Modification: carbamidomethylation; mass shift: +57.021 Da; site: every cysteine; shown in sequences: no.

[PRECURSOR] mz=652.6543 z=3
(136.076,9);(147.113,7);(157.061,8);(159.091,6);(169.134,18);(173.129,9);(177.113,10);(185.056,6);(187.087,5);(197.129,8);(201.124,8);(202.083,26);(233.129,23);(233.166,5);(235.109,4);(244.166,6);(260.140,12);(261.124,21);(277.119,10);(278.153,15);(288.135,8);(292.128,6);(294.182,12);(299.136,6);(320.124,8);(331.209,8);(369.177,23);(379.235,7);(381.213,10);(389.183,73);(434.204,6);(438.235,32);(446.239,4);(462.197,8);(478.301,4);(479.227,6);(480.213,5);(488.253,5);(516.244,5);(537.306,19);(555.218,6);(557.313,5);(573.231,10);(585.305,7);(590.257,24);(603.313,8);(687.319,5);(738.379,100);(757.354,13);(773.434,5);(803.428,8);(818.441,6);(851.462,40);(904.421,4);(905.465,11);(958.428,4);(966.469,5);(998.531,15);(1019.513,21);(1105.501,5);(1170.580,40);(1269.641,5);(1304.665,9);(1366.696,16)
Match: SNPYQPVGDFLSNVGSFK
Match confidence: 99%
Mass error: -0.7 ppm; Protein's organism: Sordaria macrospora
Fragment assignments: 147.113 is y1, 294.182 is y2, 381.213 is y3, 438.235 is y4, 537.306 is y5, 738.379 is y7, 851.462 is y8, 998.531 is y9, 1170.580 is y11, 1269.641 is y12, 1366.696 is y13, 202.083 is b2, 299.136 is b3, 462.197 is b4, 590.257 is b5, 958.428 is b9, 1105.501 is b10, 185.056 is b2-17, 573.231 is b5-17, 434.204 is a4, 169.134 is internal PV-28, 173.129 is internal LS-28, 197.129 is internal PV, 201.124 is internal LS, 233.129 is internal PY-28, 235.109 is internal SF, 261.124 is internal PY, 292.128 is internal YQ, 320.124 is internal GDF, 369.177 is internal PVGD, 389.183 is internal PYQ, 488.253 is internal YQPV, 516.244 is internal PVGDF, 585.305 is internal PYQPV, 136.076 is immonium Y

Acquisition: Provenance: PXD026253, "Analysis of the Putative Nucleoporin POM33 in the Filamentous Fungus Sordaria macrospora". The origin of the sample is Sordaria macrospora. The sample: material: mycelium; medium: biomalt maize medium (BMM), liquid; time: 3 days growth; extract: anti-TagRFP-T pulldown, in-gel tryptic digest. Digestion of the proteins employed trypsin. Which instrument? Q Exactive HF. Charge deconvolution was applied to those fragments whose charge was readable.